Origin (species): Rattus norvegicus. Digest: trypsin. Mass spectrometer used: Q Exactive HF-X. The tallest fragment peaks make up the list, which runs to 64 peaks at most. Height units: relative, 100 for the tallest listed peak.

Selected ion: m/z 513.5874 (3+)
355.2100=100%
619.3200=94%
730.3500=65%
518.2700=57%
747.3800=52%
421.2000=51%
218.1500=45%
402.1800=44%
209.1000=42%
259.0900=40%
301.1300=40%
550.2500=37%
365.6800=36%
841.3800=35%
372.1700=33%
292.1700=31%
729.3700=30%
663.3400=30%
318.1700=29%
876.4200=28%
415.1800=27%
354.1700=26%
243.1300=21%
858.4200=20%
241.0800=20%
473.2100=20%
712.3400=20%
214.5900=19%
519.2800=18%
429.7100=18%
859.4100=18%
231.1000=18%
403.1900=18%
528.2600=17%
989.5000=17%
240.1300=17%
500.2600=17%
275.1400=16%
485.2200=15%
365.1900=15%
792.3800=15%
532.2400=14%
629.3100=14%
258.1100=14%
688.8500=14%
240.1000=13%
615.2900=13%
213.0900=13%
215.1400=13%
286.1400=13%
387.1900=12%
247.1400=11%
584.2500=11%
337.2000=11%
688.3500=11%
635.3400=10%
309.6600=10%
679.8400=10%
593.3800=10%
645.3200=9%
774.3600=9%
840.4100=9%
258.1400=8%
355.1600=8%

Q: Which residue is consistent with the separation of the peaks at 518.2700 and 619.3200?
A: The peaks are 101.0500 apart, matching threonine (T) with residue mass 101.0477.

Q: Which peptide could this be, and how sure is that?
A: YKEELEQTYHAK
Chance of being right: 99%
Also possible: nothing close

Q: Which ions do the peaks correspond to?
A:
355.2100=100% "y3+"
619.3200=94% "y5+"
730.3500=65% "y6-NH3+"
518.2700=57% "y4+"
747.3800=52% "y6+"
421.2000=51% "b3+"
218.1500=45% "y2+"
402.1800=44% "int(TYH)"
209.1000=42% "?"
259.0900=40% "?"
301.1300=40% "int(YH)"
550.2500=37% "b4+"
365.6800=36% "y6-NH3++"
841.3800=35% "?"
372.1700=33% "?"
292.1700=31% "b2+"
729.3700=30% "y6-H2O+"
663.3400=30% "b5+"
318.1700=29% "?"
876.4200=28% "y7+"
415.1800=27% "?"
354.1700=26% "?"
243.1300=21% "?"
858.4200=20% "y7-H2O+"
241.0800=20% "?"
473.2100=20% "?"
712.3400=20% "?"
214.5900=19% "?"
519.2800=18% "?"
429.7100=18% "y7-H2O++"
859.4100=18% "y7-NH3+"
231.1000=18% "?"
403.1900=18% "b3-H2O+"
528.2600=17% "?"
989.5000=17% "y8+"
240.1300=17% "?"
500.2600=17% "y4-H2O+"
275.1400=16% "b2-NH3+"
485.2200=15% "?"
365.1900=15% "y6-H2O++"
792.3800=15% "b6+"
532.2400=14% "b4-H2O+"
629.3100=14% "?"
258.1100=14% "int(EQ)"
688.8500=14% "y11++ isotope"
240.1000=13% "int(EQ-H2O)"
615.2900=13% "y10-H2O++"
213.0900=13% "?"
215.1400=13% "?"
286.1400=13% "?"
387.1900=12% "int(KEE)"
247.1400=11% "?"
584.2500=11% "?"
337.2000=11% "y3-H2O+"
688.3500=11% "y11++"
635.3400=10% "a5+"
309.6600=10% "?"
679.8400=10% "y11-NH3++"
593.3800=10% "?"
645.3200=9% "b5-H2O+"
774.3600=9% "b6-H2O+"
840.4100=9% "?"
258.1400=8% "?"
355.1600=8% "?"

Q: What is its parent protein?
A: Lamin-B1 (Lmnb1, P70615), residues 260 to 271 (other genes whose proteins hold it: 1).

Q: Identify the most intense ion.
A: Assignment for m/z 355.2100: y3+, i.e. the last 3 residues (HAK), charge 1+.